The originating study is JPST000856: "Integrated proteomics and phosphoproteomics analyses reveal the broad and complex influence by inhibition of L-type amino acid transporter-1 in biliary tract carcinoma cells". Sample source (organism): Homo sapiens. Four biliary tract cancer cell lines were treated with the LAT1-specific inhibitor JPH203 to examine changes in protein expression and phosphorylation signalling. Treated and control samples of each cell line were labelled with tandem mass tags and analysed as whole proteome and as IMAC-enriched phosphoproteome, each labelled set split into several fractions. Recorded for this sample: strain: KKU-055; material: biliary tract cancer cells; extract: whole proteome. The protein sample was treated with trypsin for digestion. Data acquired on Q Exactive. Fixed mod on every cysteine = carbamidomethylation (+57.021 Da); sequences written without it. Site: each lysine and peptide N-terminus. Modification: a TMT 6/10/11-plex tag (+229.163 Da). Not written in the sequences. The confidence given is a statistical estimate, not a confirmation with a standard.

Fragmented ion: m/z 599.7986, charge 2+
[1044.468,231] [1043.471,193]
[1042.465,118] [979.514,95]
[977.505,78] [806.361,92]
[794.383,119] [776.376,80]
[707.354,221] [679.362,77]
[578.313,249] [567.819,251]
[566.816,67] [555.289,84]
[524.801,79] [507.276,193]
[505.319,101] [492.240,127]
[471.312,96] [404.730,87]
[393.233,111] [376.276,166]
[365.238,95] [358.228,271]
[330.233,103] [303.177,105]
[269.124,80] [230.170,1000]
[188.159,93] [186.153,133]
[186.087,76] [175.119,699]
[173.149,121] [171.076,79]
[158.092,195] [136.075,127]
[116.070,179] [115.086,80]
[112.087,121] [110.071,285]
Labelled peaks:
175.119: y1 +R
492.240: y4 +STE
806.361: y7 +NAE
393.233: b1 +Y
507.276: b2 +N
578.313: b3 +A
707.354: b4 +E
794.383: b5 +S
158.092: y1-17
776.376: b5-18
365.238: a1
679.362: a4
112.087: immonium R-17
136.075: immonium Y
230.170: cleaved tag
Top candidate: YNAESTER (confidence 99%)
Molecular formula: C47[13C]4H80N13[15N]O19
Share of listed intensity explained: 52%
Bond coverage: 6 of 7
Source protein: Presenilin-1 (PSEN1, P49768)
Order not shown by the fragments: T6-E7